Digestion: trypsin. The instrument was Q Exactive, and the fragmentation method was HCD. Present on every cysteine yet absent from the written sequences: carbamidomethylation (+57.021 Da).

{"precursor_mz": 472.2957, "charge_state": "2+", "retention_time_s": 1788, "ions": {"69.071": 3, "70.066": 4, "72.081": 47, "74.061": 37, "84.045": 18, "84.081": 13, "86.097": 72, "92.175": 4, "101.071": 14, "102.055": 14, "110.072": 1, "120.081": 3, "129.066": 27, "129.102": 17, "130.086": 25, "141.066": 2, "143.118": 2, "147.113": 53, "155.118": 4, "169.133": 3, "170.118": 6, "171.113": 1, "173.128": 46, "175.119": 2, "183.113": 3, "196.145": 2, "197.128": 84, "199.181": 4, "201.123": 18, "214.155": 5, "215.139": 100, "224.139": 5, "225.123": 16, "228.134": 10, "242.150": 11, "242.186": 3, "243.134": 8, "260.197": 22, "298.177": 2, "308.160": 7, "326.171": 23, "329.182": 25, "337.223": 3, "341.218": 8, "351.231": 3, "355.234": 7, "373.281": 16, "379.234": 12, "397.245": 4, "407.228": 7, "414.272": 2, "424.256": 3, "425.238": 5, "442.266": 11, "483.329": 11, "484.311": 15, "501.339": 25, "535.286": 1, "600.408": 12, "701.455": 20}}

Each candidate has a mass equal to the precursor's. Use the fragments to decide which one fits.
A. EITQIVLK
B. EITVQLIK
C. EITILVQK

EITVQLIK, candidate B. Matches (b and y ions) = 6 for A, 8 for B and 5 for C.

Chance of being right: 0.99
Fragment matches:
ion	m/z
a2	215.139
imm(L/I)	86.097
y1	147.113
imm(V)	72.081
internal TV-CO	173.128
imm(T)	74.061
y1-NH3	130.086
internal TVQ	329.182
y4	501.339
b3-H2O	326.171
y2	260.197
y6	701.455
imm(E-H2O)	84.045
internal TV	201.123
y1-H2O	129.102
y3	373.281
b2-H2O	225.123
y4-NH3	484.311
imm(Q)	101.071
a1	102.055
imm(K-NH3)	84.081
y5	600.408
internal ITVQ	442.266
y4-H2O	483.329
internal QL	242.150
internal VQ	228.134
b2	243.134
internal VQL	341.218
internal QLI	355.234
internal QL-CO	214.155
b4-H2O	425.238
internal TV-H2O	183.113
y2-H2O	242.186
y6++	351.231